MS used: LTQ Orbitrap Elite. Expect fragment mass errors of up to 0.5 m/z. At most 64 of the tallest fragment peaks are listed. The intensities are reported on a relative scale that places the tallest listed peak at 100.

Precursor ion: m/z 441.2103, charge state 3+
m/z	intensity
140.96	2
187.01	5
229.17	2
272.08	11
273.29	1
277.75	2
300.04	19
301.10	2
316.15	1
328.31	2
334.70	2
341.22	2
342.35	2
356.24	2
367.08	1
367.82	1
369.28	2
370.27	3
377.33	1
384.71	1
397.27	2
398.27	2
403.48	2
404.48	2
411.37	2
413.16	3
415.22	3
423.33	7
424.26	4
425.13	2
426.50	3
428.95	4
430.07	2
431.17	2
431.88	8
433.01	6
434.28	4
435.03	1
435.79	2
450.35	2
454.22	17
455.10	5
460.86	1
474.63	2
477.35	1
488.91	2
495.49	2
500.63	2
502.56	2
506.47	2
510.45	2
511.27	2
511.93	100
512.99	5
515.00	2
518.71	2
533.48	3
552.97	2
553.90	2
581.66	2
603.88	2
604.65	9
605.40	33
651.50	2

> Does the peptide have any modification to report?
Yes, it is modified: carbamidomethylation on C9.

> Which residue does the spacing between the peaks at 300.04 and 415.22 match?
The gap is 115.18, which matches aspartate (D), residue mass 115.03.

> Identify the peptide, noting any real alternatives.
LWDVREGMC[+57.0215]R (prob. 99%)

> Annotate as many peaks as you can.
454.22 -> y(7)^2+ | 511.93 -> y(8)^2+ | 604.65 -> y(9)^2+ | 300.04 -> b(2) | 415.22 -> b(3) | 428.95 -> b(7)^2+ | 272.08 -> a(2)

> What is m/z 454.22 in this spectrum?
It is y(7)^2+ at m/z 454.22: the last 7 residues (VREGMCR), charge 2+.

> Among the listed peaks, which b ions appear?
b2, b3 and b7.

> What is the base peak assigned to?
That peak, m/z 511.93, is y(8)^2+: the last 8 residues (DVREGMCR), charge 2+.